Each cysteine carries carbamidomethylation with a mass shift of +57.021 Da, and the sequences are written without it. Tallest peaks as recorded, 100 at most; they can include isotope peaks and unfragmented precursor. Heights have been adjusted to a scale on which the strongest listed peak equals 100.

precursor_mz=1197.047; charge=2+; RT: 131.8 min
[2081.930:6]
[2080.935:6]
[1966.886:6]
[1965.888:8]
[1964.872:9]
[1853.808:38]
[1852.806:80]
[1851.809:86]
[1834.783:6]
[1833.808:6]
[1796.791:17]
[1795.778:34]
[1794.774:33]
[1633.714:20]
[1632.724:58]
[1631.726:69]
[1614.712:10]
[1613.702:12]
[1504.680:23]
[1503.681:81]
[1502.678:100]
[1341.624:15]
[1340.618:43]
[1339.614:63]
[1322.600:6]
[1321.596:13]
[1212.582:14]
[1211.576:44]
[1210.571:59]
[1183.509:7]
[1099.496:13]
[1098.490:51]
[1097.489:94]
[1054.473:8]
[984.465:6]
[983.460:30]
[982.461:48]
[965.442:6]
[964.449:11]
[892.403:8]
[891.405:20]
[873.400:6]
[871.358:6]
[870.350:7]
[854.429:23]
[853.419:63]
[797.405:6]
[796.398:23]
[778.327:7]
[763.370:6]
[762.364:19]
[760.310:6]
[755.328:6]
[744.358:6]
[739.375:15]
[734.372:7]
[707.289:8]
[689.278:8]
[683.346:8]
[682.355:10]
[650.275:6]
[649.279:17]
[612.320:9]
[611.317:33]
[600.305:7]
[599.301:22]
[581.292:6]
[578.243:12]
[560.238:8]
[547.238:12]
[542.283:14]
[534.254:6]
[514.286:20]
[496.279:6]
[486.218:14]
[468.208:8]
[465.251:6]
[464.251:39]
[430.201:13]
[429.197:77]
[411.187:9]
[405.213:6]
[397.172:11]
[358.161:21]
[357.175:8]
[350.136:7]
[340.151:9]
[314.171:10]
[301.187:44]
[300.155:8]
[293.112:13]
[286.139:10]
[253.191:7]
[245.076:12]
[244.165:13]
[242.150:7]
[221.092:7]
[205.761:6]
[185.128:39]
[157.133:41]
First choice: AIEDLGYEYEIDEGGGAFYGPK (confidence 0.99)
Modifications: none | Theoretical neutral mass: 2392.0747 Da | Bond coverage: 19 of 21 | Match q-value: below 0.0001 | Protein match: Threonine--tRNA ligase (thrS, O67583) | Species: Aquifex aeolicus | Residues the ladder does not order: A1-I2, P21-K22
Annotation:
| m/z | ion |
|---|---|
| 1502.678 | y14 |
| 1097.489 | y11 |
| 1851.809 | y17 |
| 1503.681 | y14+i |
| 1852.806 | y17+i |
| 429.197 | b4 |
| 1631.726 | y15 |
| 853.419 | y9 |
| 1339.614 | y13 |
| 1210.571 | y12 |
| 1632.724 | y15+i |
| 1098.490 | y11+i |
| 982.461 | y10 |
| 1211.576 | y12+i |
| 301.187 | y3 |
| 1340.618 | y13+i |
| 157.133 | a2 |
| 464.251 | y4 |
| 185.128 | b2 |
| 1853.808 | y17+2i |
| 1795.778 | y16+i |
| 611.317 | y5 |
| 1794.774 | y16 |
| 983.460 | y10+i |
| 796.398 | y8 |
| 1504.680 | y14+2i |
| 854.429 | y9+i |
| 599.301 | b6 |
| 358.161 | int. IED |
| 891.405 | b8 |
| 1633.714 | y15+2i |
| 514.286 | a5 |
| 762.364 | b7 |
| 1796.791 | y16+2i |
| 739.375 | y7 |
| 1341.624 | y13+2i |
| 1212.582 | y12+2i |
| 542.283 | b5 |
| 430.201 | b4+i |
| 244.165 | y2 |
| 293.112 | int. YE |
| 1099.496 | y11+2i |
| 1321.596 | y13-18 |
| 1613.702 | y15-18 |
| 245.076 | int. ED |
| 964.449 | y10-18 |
| 314.171 | b3 |
| 286.139 | int. DLG |
| 682.355 | y6 |
| 1614.712 | y15-18+i |
| 340.151 | int. IED-18 |
| 612.320 | y5+i |
| 411.187 | b4-18 |
| 1964.872 | y18 |
| 892.403 | b8+i |
| 1054.473 | b9 |
| 1965.888 | y18+i |
| 350.136 | int. GYE |
| 1183.509 | b10 |
| 221.092 | int. GY |
| 734.372 | a7 |
| 600.305 | b6+i |
| 1834.783 | y17-17 |
| 797.405 | y8+i |
| 465.251 | y4+i |
| 1322.600 | y13-18+i |
| 1833.808 | y17-18 |
| 763.370 | b7+i |
| 1966.886 | y18+2i |
| 744.358 | b7-18 |
| 984.465 | y10+2i |
| 873.400 | b8-18 |
| 581.292 | b6-18 |

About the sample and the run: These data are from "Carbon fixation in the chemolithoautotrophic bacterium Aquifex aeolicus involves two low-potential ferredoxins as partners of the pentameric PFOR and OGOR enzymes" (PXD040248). Organism(s): Aquifex aeolicus. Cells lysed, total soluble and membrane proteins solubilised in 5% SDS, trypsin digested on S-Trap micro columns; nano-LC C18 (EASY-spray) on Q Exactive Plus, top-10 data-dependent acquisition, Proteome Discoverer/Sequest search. Recorded for this sample: strain: VF5; material: cells; medium: SME mineral medium with H2/CO2 and thiosulfate; time: late exponential phase; extract: soluble fraction. Digestion: trypsin. Fragmented by HCD.